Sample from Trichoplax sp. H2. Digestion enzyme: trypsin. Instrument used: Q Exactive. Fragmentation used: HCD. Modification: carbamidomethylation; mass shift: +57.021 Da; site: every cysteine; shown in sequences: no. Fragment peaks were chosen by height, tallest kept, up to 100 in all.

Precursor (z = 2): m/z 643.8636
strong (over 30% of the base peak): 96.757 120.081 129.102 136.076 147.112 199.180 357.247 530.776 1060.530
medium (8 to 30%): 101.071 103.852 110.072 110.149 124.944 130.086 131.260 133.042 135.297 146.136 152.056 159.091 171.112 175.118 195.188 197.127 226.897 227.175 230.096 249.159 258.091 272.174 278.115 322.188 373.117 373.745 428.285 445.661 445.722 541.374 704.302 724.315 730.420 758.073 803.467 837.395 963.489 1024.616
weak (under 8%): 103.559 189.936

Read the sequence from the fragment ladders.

The neutral mass of the precursor (m/z 643.8636, 2+) is 1285.713 Da.

From a start of water plus a proton (19.018), the y ions read from the C-terminal end:
y1 147.112: +128.094 = K
y3 357.247: +210.135 = maybe L/I + P; order not shown
y4 428.285: +71.038 = A
y5 541.374: +113.089 = L/I
y7 803.467: +262.093 = maybe D + F, or M + M; order not shown
y8 963.489: +160.022 = C(+57.02)
y9 1060.530: +97.041 = P
Spacing between the final y ion and MH+: 226.19 = a gap, left open

These singly charged ions give only part of the sequence: <gap 226.19>PC<gap 262.093>LA<gap 210.135>K. L is written for L/I.

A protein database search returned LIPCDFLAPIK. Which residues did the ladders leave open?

226.19 Da is LI, whose residues add up to 226.168.
262.093 Da is DF, whose residues add up to 262.095.
210.135 Da is PI, whose residues add up to 210.137.
The peptide's calculated mass is 1285.710 Da.

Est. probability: 99%
Assignments:
120.081	F immonium
129.102	y1-H2O
130.086	y1-NH3
133.042	C(cam) immonium
147.112	y1
199.180	a2
227.175	b2
230.096	int. PC-CO
258.091	int. PC
357.247	y3
373.117	int. PCD
428.285	y4
530.776	y9 2+
541.374	y5
704.302	int. PCDFLA
803.467	y7
963.489	y8
1060.530	y9